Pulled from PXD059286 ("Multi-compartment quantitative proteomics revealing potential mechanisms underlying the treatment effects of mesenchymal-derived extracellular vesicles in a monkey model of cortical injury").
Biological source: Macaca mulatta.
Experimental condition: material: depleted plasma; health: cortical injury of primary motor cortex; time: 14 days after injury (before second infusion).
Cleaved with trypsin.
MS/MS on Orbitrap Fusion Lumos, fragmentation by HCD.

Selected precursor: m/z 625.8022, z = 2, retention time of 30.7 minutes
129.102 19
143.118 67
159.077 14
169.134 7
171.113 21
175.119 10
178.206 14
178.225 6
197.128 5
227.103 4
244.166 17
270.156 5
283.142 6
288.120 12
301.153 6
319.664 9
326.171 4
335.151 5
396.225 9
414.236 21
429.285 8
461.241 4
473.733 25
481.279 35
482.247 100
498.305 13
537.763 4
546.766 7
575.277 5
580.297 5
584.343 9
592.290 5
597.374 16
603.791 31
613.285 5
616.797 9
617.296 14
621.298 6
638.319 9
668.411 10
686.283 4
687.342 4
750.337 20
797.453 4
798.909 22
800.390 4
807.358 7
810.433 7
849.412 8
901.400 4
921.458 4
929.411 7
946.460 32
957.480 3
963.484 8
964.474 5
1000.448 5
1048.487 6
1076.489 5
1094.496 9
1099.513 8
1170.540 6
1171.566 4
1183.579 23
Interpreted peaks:
- 175.119: y1
- 335.151: y2
- 638.319: y4
- 963.484: y7
- 482.247: y7++
- 546.766: y8++
- 575.277: y9++
- 159.077: b2
- 288.120: b3
- 613.285: b6
- 1076.489: b9
- 621.298: y4-NH3
- 750.337: y5-NH3
- 849.412: y6-NH3
- 946.460: y7-NH3
- 473.733: y7-NH3++
- 537.763: y8-H2O++
- 1048.487: a9
- 616.797: prec-H2O++
- 617.296: prec-NH3++
- 326.171: int EPV
Peptide: TGEPVEFRC[Carbamidomethyl]R (firm)
Calculated monoisotopic mass: 1249.5874 Da; Intensity explained: 39%; Cleavages seen: 6 of 9